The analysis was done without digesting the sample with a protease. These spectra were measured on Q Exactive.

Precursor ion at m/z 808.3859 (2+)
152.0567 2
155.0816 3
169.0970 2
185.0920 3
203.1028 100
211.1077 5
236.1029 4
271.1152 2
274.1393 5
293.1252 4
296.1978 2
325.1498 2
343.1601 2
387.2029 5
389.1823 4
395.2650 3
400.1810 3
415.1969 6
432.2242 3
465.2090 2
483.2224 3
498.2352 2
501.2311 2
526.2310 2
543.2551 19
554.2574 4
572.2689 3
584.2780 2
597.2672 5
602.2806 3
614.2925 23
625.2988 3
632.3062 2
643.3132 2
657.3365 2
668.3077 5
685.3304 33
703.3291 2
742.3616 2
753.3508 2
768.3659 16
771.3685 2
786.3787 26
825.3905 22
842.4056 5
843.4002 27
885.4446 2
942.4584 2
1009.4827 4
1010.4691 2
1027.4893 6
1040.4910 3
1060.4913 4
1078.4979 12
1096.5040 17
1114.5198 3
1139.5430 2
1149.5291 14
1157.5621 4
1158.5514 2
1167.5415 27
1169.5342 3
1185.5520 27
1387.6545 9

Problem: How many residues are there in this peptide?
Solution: 17 amino acid residues.

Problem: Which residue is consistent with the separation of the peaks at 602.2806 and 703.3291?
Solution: The distance between the peaks is 101.0485, which fits the residue mass of threonine (T), 101.0477.

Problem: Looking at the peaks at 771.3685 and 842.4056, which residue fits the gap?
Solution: Subtraction gives 71.0371, which matches the residue mass of alanine (A) (71.0371).

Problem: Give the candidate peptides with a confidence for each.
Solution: {"[+42.0106]-SVPGPYQAATGPSSAPS": "confident"}

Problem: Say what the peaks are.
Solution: 185.09 (y2-H2O); 203.10 (y2); 211.11 (b2-H2O); 274.14 (y3); 343.16 (y4-H2O); 389.18 (internal PYQ); 415.20 (internal PGPY); 543.26 (internal PGPYQ); 602.28 (y7); 614.29 (internal PGPYQA); 625.30 (b6-H2O); 632.31 (internal PYQAAT); 643.31 (b6); 703.33 (y8); 753.35 (b7-H2O); 771.37 (b7); 842.41 (b8); 1387.65 (y15)

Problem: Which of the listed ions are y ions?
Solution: y2, y3, y7, y8 and y15.

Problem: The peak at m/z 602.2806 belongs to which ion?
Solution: At m/z 602.2806 the ion is y7, which denotes the last 7 residues (GPSSAPS), charge 1+.

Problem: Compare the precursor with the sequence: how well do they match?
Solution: theoretical_mz=808.3836; error=+2.9 ppm.